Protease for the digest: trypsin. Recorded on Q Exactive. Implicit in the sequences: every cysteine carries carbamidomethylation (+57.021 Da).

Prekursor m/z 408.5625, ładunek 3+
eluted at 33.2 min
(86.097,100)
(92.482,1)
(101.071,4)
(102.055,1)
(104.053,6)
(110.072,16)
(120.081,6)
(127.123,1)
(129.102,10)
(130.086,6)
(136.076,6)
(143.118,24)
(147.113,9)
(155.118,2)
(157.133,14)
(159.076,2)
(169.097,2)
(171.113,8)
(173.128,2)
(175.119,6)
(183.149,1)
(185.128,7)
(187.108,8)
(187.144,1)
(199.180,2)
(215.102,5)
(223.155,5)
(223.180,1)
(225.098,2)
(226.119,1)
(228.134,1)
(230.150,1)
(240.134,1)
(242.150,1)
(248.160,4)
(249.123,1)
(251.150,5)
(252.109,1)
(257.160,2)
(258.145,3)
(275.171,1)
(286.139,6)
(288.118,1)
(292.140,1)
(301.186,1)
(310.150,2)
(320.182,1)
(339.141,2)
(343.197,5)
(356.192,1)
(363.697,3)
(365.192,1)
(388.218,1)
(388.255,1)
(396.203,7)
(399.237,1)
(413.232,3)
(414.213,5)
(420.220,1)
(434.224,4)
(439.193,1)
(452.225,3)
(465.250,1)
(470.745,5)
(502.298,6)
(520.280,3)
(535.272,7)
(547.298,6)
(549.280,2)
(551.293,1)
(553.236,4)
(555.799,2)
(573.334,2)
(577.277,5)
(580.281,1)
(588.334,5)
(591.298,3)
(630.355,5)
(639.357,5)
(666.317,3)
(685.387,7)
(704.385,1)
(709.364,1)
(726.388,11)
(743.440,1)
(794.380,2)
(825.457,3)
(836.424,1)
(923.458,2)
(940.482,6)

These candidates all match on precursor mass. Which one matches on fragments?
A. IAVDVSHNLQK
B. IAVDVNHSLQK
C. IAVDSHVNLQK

Candidate A, IAVDVSHNLQK.

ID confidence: very high, 99%
Marked peaks: {"y1": 147.113, "y2": 275.171, "y3": 388.255, "y4": 502.298, "y5": 639.357, "y5^2": 320.182, "y6": 726.388, "y6^2": 363.697, "y7": 825.457, "y7^2": 413.232, "y8": 940.482, "y8^2": 470.745, "y9^2": 520.280, "y10^2": 555.799, "b2": 185.128, "b8": 836.424, "y1-H2O": 129.102, "y1-NH3": 130.086, "y2-H2O": 257.160, "y2-NH3": 258.145, "y6-NH3": 709.364, "y8-NH3": 923.458, "a2": 157.133, "int AV-CO": 143.118, "int VS-H2O": 169.097, "int AV": 171.113, "int VS": 187.108, "int VD": 215.102, "int SH": 225.098, "int NL": 228.134, "int LQ": 242.150, "int HN": 252.109, "int AVD": 286.139, "int SHN": 339.141, "int NLQ": 356.192, "int HNL": 365.192, "int DVSH": 439.193, "int SHNL": 452.225, "imm L/I": 86.097, "imm Q": 101.071, "imm H": 110.072}